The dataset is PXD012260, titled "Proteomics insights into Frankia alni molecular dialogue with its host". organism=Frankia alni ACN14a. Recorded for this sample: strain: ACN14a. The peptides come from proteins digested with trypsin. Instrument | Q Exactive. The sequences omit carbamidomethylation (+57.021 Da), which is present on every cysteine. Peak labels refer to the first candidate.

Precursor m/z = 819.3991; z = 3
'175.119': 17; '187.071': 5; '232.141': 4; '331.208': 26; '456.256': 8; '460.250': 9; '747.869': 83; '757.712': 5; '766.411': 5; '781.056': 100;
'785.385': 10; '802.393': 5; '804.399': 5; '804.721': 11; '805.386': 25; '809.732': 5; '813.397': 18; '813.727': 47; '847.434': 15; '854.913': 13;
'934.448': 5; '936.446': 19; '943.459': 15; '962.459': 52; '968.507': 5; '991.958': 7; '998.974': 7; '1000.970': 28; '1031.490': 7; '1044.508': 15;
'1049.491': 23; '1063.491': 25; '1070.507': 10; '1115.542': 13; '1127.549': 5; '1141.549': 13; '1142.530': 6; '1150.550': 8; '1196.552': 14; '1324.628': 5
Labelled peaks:
175.119	y1 +R
232.141	y2 +G
331.208	y3 +V
460.250	y4 +E
747.869	y14^2+
805.386	y15^2+ +D
854.913	y16^2+ +V
936.446	y17^2+ +Y
1000.970	y18^2+ +E
781.056	y21^3+ +ALR
187.071	b2 +DA
456.256	b4 +LR
847.434	b7 +EYV
962.459	b8 +D
1049.491	b9 +S
1196.552	b10 +F
1324.628	b11 +Q
934.448	b17^2+
998.974	b18^2+ +E
1063.491	b19^2+ +E
1141.549	b21^2+ +VG
785.385	y7-NH3
943.459	y9-NH3
1044.508	y10-NH3
1115.542	y11-NH3
991.958	y18-H2O^2+
1070.507	y19-NH3^2+
1031.490	b9-H2O
813.397	p-H2O^3+
813.727	p-NH3^3+
Plausible peptides:
- DALREYVDSFQATSAGREEVGR (prob. 0.99)
PTMs: none; Monoisotopic mass: 2455.1728 Da; Source protein: ATP synthase subunit alpha (atpA, Q0RDB2); Protein positions: 13-34; Species: Frankia alni